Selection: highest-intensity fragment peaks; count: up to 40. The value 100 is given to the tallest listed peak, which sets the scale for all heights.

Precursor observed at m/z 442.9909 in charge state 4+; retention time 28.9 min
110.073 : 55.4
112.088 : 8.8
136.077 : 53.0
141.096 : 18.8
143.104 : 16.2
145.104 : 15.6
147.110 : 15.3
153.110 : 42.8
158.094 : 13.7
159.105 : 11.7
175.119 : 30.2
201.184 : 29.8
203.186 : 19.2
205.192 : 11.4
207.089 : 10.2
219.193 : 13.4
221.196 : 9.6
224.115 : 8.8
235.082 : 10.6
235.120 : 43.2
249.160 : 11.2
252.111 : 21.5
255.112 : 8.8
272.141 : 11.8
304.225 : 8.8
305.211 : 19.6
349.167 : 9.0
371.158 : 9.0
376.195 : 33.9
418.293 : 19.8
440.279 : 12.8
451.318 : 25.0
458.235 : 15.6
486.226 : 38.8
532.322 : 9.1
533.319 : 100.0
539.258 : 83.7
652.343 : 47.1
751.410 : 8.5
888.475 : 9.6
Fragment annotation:
* 175.119 = y1+ +R
* 376.195 = y3+ +SN
* 539.258 = y4+ +Y
* 652.343 = y5+ +L
* 751.410 = y6+ +V
* 888.475 = y7+ +H
* 418.293 = b1+ +(+304.21)-L
* 533.319 = b2+ +D
* 158.094 = y1-NH3+
* 224.115 = HN-CO internal
* 235.120 = PH internal
* 252.111 = HN internal
* 110.073 = imm H
* 112.088 = imm R-NH3
* 136.077 = imm Y
* 305.211 = cleaved tag
Best hit: (+304.21)-LDPHNHVLYSNR (almost certain, 99%)
Modifications: an iTRAQ 8-plex tag on the N-terminus | Formula: C71[13C]7H121N24[15N]O22 | Calculated mass: 1767.9323 Da | Error: +1.2 ppm | Matched intensity: 59% | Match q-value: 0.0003 | From protein: Stress-induced-phosphoprotein 1 (STIP1, P31948) | Position in protein: 33-44 | Protein's organism: Homo sapiens | Observed mass: 1767.934 Da

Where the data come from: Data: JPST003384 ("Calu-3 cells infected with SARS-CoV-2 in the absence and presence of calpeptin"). The sample material stems from Homo sapiens. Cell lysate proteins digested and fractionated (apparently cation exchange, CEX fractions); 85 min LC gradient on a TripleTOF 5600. Sample conditions: strain: Calu-3; material: cells. Protease: trypsin. The mass spectrometer was TripleTOF 5600.